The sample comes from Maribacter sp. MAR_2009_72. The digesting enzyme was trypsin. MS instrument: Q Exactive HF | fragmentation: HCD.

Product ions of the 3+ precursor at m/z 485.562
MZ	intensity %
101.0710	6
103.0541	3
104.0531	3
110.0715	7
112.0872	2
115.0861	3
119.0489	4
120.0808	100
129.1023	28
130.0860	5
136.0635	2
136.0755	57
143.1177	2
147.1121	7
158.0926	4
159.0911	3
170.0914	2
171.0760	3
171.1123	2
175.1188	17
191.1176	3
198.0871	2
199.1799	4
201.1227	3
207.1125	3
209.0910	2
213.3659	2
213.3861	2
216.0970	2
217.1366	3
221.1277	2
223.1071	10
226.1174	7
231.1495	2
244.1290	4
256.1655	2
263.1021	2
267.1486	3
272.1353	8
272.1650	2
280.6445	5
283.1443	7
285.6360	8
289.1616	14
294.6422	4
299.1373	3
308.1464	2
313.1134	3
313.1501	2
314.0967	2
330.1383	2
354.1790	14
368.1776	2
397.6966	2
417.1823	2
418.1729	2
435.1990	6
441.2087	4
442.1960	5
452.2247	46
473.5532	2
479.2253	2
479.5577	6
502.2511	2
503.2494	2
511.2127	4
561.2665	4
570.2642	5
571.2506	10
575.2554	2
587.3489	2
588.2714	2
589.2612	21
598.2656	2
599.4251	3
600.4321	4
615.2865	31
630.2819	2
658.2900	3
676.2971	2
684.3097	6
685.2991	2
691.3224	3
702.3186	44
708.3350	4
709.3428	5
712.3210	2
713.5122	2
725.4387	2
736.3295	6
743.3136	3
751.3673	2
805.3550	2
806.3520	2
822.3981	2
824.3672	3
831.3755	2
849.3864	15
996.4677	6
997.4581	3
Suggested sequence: QSDKFFSYYNR (prob. 0.99)
Modifications: none | Formula: C67H91N17O20 | Matched intensity: 62% | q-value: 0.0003 | Stretches of unproven order: Q1-S2, D3-F5
Peak identities: {"a1": 101.0710, "Imm-R-NH3": 112.0872, "Imm-F": 120.0808, "Imm-Y": 136.0755, "y1-NH3": 158.0926, "y1": 175.1188, "b2-H2O": 198.0871, "b2": 216.0970, "int DK": 244.1290, "y2-NH3": 272.1353, "y2": 289.1616, "b5-H2O++": 294.6422, "y4++": 308.1464, "b3-H2O": 313.1134, "b3-NH3": 314.0967, "b6-H2O++": 368.1776, "y3-NH3": 435.1990, "b4-H2O": 441.2087, "b4-NH3": 442.1960, "y3": 452.2247, "parent-H2O+++": 479.5577, "b5-H2O": 588.2714, "b5-NH3": 589.2612, "y4-NH3": 598.2656, "y4": 615.2865, "y5-H2O": 684.3097, "y5-NH3": 685.2991, "y5": 702.3186, "b6-NH3": 736.3295, "y6-H2O": 831.3755, "y6": 849.3864}